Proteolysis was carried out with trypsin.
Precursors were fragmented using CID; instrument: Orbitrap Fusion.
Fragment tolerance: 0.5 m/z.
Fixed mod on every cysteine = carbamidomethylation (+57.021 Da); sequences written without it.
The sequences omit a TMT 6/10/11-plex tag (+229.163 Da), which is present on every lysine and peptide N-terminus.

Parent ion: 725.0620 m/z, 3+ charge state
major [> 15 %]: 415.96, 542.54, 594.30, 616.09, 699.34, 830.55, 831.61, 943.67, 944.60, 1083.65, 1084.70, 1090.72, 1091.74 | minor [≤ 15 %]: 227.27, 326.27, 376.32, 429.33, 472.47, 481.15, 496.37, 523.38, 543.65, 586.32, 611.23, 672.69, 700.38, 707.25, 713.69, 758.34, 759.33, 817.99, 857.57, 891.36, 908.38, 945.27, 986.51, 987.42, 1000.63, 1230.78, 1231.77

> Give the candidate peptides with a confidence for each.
{"ELNLMLFPEVFDHIAR": 0.99}

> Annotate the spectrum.
415.96: b5^2, 429.33: y7^2, 472.47: b2, 496.37: y4, 542.54: y9^2, 586.32: b3, 594.30: b8^2, 616.09: y10^2, 672.69: y11^2, 699.34: b10-H2O^2 or b4, 758.34: y6, 759.33: y6 iso1, 830.55: b5, 831.61: b5 iso1, 857.57: y7, 908.38: y15^2 or b13^2, 943.67: b6, 944.60: b6 iso1, 986.51: y8, 1083.65: y9, 1090.72: b7, 1230.78: y10, 1231.77: y10 iso1